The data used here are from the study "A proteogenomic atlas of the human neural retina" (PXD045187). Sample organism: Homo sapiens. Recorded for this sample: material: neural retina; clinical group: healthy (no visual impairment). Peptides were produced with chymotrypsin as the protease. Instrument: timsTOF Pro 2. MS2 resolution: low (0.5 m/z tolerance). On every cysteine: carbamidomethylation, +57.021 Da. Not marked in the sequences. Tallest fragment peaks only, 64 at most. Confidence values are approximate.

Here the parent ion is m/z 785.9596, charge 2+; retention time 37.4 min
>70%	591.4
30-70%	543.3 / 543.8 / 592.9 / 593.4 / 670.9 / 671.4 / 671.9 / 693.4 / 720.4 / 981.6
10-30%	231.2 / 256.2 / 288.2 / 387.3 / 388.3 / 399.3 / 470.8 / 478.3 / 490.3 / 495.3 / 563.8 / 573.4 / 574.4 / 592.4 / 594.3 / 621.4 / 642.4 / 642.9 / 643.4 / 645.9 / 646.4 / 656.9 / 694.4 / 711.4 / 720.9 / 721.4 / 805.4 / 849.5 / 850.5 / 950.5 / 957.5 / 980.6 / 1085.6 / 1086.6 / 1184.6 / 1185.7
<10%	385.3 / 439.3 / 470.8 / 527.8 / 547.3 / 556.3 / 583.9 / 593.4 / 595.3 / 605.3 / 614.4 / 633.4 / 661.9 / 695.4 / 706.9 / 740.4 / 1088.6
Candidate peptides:
- KFTITPPTAQVVGVL: 99%
Mods: none; Theoretical neutral mass: 1569.9130 Da; Error: -5.3 ppm; Bonds covered: 8 of 14; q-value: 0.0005; Species: Homo sapiens; Precursor neutral mass: 1569.905 Da; Order not shown by the fragments: K1-I4, P6-A9
Fragment annotation:
231.2  y2
288.2  y3
387.3  y4
490.3  b4
543.3  b10²⁺
573.4  b5-H2O
574.4  b5-NH3
583.9  b11-H2O²⁺
591.4  b5
592.4  b5 13C
592.9  b11²⁺
614.4  y6
670.9  b13²⁺
671.4  b6-NH3
720.4  b14²⁺
957.5  b9
980.6  y10
1085.6  b10
1086.6  b10 13C
1184.6  b11
1185.7  b11 13C